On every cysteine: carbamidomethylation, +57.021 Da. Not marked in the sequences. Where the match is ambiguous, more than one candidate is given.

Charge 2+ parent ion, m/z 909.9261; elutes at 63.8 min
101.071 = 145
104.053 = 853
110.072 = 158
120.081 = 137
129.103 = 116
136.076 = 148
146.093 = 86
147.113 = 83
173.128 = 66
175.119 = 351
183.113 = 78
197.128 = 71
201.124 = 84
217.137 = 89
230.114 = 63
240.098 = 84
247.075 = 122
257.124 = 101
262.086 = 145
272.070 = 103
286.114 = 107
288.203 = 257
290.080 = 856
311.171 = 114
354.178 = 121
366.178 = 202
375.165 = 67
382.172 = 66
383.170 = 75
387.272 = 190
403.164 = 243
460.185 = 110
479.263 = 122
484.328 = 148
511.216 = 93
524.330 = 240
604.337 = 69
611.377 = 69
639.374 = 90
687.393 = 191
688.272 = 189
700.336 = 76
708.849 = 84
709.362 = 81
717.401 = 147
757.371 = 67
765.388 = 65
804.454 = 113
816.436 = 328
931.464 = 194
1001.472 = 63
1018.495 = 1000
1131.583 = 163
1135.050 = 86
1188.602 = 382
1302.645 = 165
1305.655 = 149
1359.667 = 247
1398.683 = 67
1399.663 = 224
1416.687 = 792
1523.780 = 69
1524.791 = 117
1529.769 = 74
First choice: (+43.01)-DMLGGNGISDEYHVIR (99%)
Formula: C76H119N23O27S
Source protein: Glutaryl-CoA dehydrogenase, mitochondrial (GCDH, Q92947)
Species: Homo sapiens
Precursor neutral mass: 1817.838 Da
Order taken from the database: D1-M2
Peak labels:
101.071 = 145 none
104.053 = 853 imm(M)
110.072 = 158 imm(H)
120.081 = 137 none
129.103 = 116 none
136.076 = 148 imm(Y)
146.093 = 86 none
147.113 = 83 none
173.128 = 66 internal IS-CO
175.119 = 351 y(1)
183.113 = 78 internal IS-H2O
197.128 = 71 none
201.124 = 84 internal IS
217.137 = 89 none
230.114 = 63 none
240.098 = 84 none
247.075 = 122 none
257.124 = 101 none
262.086 = 145 a(2)
272.070 = 103 b(2)-H2O
286.114 = 107 internal GGNG
288.203 = 257 y(2)
290.080 = 856 b(2)
311.171 = 114 none
354.178 = 121 none
366.178 = 202 none
375.165 = 67 none
382.172 = 66 none
383.170 = 75 none
387.272 = 190 y(3)
403.164 = 243 b(3)
460.185 = 110 b(4)
479.263 = 122 none
484.328 = 148 none
511.216 = 93 none
524.330 = 240 y(4)
604.337 = 69 none
611.377 = 69 none
639.374 = 90 none
687.393 = 191 y(5)
688.272 = 189 b(7)
700.336 = 76 y(13)-NH3++
708.849 = 84 y(13)++
709.362 = 81 none
717.401 = 147 none
757.371 = 67 none
765.388 = 65 y(14)++
804.454 = 113 none
816.436 = 328 y(6)
931.464 = 194 y(7)
1001.472 = 63 y(8)-NH3
1018.495 = 1000 y(8)
1131.583 = 163 y(9)
1135.050 = 86 none
1188.602 = 382 y(10)
1302.645 = 165 y(11)
1305.655 = 149 none
1359.667 = 247 y(12)
1398.683 = 67 y(13)-H2O
1399.663 = 224 y(13)-NH3
1416.687 = 792 y(13)
1523.780 = 69 none
1524.791 = 117 none
1529.769 = 74 y(14)

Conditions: Species of origin: Homo sapiens. Sample details: material: liver tissue; method: LC-MS/MS, Q Exactive HF. The peptides result from digestion with trypsin. Fragmentation type: HCD.